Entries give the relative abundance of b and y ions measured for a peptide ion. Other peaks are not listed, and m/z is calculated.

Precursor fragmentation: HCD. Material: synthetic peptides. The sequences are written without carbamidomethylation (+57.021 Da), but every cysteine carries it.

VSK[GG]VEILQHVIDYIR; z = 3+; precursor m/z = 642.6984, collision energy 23
187.11 = 180 [b2]
429.25 = 240 [b3]
451.27 = 140 [y3]
458.26 = 130 [y7^2]
522.29 = 70 [y8^2]
528.31 = 150 [b4]
566.29 = 70 [y4]
574.82 = 180 [b9^2]
578.83 = 120 [y9^2]
624.36 = 340 [b10^2]
635.37 = 180 [y10^2]
657.36 = 50 [b5]
679.38 = 290 [y5]
680.90 = 50 [b11^2]
699.89 = 470 [y11^2]
738.41 = 100 [b12^2]
749.42 = 999 [y12^2]
770.44 = 70 [b6]
778.45 = 140 [y6]
870.49 = 370 [y13^2]
883.52 = 40 [b7]
914.01 = 300 [y14^2]
915.50 = 150 [y7]
1011.58 = 70 [b8]

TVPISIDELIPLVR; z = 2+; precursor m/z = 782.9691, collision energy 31
175.12 = 180 [y1]
201.12 = 310 [b2]
274.19 = 40 [y2]
298.18 = 749 [b3]
387.27 = 30 [y3]
411.26 = 110 [b4]
484.32 = 999 [y4]
498.29 = 10 [b5]
597.41 = 280 [y5]
682.91 = 729 [y12^2]
710.49 = 200 [y6]
839.53 = 230 [y7]
954.56 = 490 [y8]
1067.65 = 200 [y9]
1154.68 = 849 [y10]
1267.76 = 100 [y11]
1364.81 = 220 [y12]

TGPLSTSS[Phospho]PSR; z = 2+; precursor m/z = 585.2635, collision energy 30
159.08 = 150 [b2]
175.12 = 180 [y1]
256.13 = 999 [b3]
369.21 = 340 [b4]
456.25 = 250 [b5]
506.23 = 320 [y9^2]
534.74 = 70 [y10^2]
557.29 = 110 [b6]
613.23 = 280 [y5]
714.28 = 490 [y6]
801.31 = 989 [y7]
914.40 = 230 [y8]

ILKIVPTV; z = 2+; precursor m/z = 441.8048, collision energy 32
118.09 = 619 [y1]
219.13 = 400 [y2]
227.18 = 270 [b2]
284.22 = 20 [b5^2]
316.19 = 999 [y3]
332.74 = 60 [b6^2]
355.27 = 290 [b3]
383.27 = 80 [b7^2]
415.26 = 160 [y4]
468.35 = 490 [b4]
567.42 = 689 [b5]
656.43 = 360 [y6]
664.48 = 40 [b6]
765.52 = 150 [b7]
769.52 = 220 [y7]

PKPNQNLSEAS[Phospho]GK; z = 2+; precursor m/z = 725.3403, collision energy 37
147.11 = 230 [y1]
204.13 = 130 [y2]
226.15 = 999 [b2]
1224.53 = 220 [y11]

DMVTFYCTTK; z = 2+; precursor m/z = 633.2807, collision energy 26
147.11 = 10 [y1]
247.07 = 669 [b2]
248.16 = 20 [y2]
346.14 = 160 [b3]
349.21 = 30 [y3]
410.19 = 20 [y6^2]
447.19 = 70 [b4]
460.71 = 20 [y7^2]
509.24 = 90 [y4]
510.25 = 50 [y8^2]
672.30 = 250 [y5]
819.37 = 360 [y6]
920.42 = 999 [y7]
1019.49 = 360 [y8]

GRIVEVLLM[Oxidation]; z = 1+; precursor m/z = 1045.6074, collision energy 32
166.05 = 80 [y1]
214.13 = 140 [b2]
279.14 = 100 [y2]
327.21 = 70 [b3]
392.22 = 50 [y3]
426.28 = 70 [b4]
555.32 = 529 [b5]
654.39 = 220 [b6]
767.48 = 450 [b7]
880.56 = 999 [b8]

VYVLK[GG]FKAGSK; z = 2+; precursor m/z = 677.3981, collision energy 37
147.11 = 100 [y1]
234.14 = 80 [y2]
263.14 = 999 [b2]
291.17 = 130 [y3]
362.20 = 470 [y4]
440.26 = 90 [y7^2]
475.29 = 20 [b4]
490.30 = 280 [y5]
496.80 = 190 [b7^2]
546.33 = 90 [y9^2]
627.86 = 50 [y10^2]
637.37 = 549 [y6]
864.50 = 30 [b6]
879.50 = 490 [y7]
992.59 = 490 [y8]
1091.66 = 300 [y9]
1254.72 = 50 [y10]

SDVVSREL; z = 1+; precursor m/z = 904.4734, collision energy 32
302.13 = 320 [b3]
401.20 = 100 [b4]
417.25 = 30 [y3]
488.24 = 20 [b5]
504.28 = 40 [y4]
603.35 = 30 [y5]
644.34 = 150 [b6]
702.41 = 999 [y6]
773.38 = 100 [b7]

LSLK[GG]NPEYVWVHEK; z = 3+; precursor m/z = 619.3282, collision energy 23
147.11 = 70 [y1]
201.12 = 340 [b2]
276.16 = 110 [y2]
314.21 = 20 [b3]
335.70 = 30 [b5^2]
349.68 = 190 [y5^2]
384.22 = 80 [b6^2]
399.22 = 190 [y6^2]
413.21 = 230 [y3]
448.75 = 360 [b7^2]
480.75 = 280 [y7^2]
512.28 = 310 [y4]
530.28 = 300 [b8^2]
545.27 = 10 [y8^2]
556.35 = 210 [b4]
579.81 = 140 [b9^2]
593.80 = 519 [y9^2]
650.82 = 300 [y10^2]
670.39 = 420 [b5]
672.85 = 50 [b10^2]
698.36 = 999 [y5]
771.89 = 370 [y11^2]
790.91 = 70 [b12^2]
797.43 = 589 [y6]
828.43 = 529 [y12^2]
855.44 = 50 [b13^2]
871.95 = 529 [y13^2]
896.48 = 290 [b7]
960.49 = 719 [y7]
1059.55 = 150 [b8]
1089.54 = 50 [y8]
1158.62 = 100 [b9]
1186.59 = 110 [y9]
1300.63 = 40 [y10]